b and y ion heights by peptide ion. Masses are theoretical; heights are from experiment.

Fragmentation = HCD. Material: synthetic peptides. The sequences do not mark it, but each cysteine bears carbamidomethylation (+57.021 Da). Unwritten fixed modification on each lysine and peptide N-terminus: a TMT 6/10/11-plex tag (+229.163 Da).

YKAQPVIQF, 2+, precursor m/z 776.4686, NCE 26
294.145	100	y2
407.229	50	y3
475.297	220	b4 2+
523.824	30	b5 2+
573.358	659	b6 2+
603.350	160	y5
629.900	899	b7 2+
693.929	999	b8 2+
750.491	30	b2
821.529	50	b3
949.587	340	b4
1145.708	200	b6
1258.792	290	b7

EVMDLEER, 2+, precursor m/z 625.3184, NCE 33
175.119	470	y1
304.162	769	y2
359.213	230	b1
433.204	20	y3
458.281	160	b2
546.288	709	y4
589.322	120	b3
661.315	40	y5
704.349	999	b4
792.356	100	y6
817.433	260	b5
891.424	170	y7
946.475	490	b6
1075.518	190	b7

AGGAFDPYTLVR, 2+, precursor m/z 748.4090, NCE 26
175.119	999	y1
274.187	70	y2
301.207	629	b1
358.229	240	b2
415.250	140	b3
486.287	320	b4
488.319	60	y4
633.356	310	b5
651.382	140	y5
845.435	150	b7
863.462	80	y7
1008.499	230	b8
1010.531	140	y8
1081.568	190	y9
1109.547	180	b9
1138.589	150	y10
1195.611	639	y11
1222.631	250	b10
1321.699	430	b11

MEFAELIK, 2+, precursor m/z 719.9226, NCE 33
361.211	440	b1
376.276	999	y1
489.360	480	y2
490.253	719	b2
602.444	470	y3
637.322	400	b3
708.359	400	b4
731.486	310	y4
802.524	450	y5
837.401	849	b5
949.592	519	y6
950.485	799	b6
1063.570	509	b7
1078.635	450	y7

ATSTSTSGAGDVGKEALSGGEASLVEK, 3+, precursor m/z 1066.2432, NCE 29
301.207	360	b1
376.276	609	y1
402.255	190	b2
489.287	140	b3
505.318	450	y2
590.335	160	b4
604.387	280	y3
677.367	140	b5
717.471	130	y4
778.414	170	b6
804.503	240	y5
839.954	250	b14 2+
865.446	150	b7
875.540	240	y6
904.476	529	b15 2+
922.468	120	b8
938.543	110	y14 2+
939.994	440	b16 2+
967.054	250	y15 2+
993.505	170	b9
996.536	639	b17 2+
1004.583	90	y7
1016.588	999	y16 2+
1040.052	310	b18 2+
1050.526	110	b10
1061.604	200	y8
1074.102	40	y17 2+
1097.074	100	b20 2+
1102.612	200	y18 2+
1118.625	330	y9
1161.595	290	b21 2+
1165.553	819	b11
1197.113	200	b22 2+
1205.657	549	y10
1210.158	160	y21 2+
1240.630	200	b23 2+
1260.682	130	y22 2+
1264.622	120	b12
1297.172	130	b24 2+
1304.198	120	y23 2+
1318.742	210	y11
1321.643	50	b13
1346.706	170	b25 2+
1354.721	90	y24 2+
1389.779	230	y12
1398.237	110	y25 2+
1411.227	170	b26 2+
1448.761	150	y26 2+
1518.821	160	y13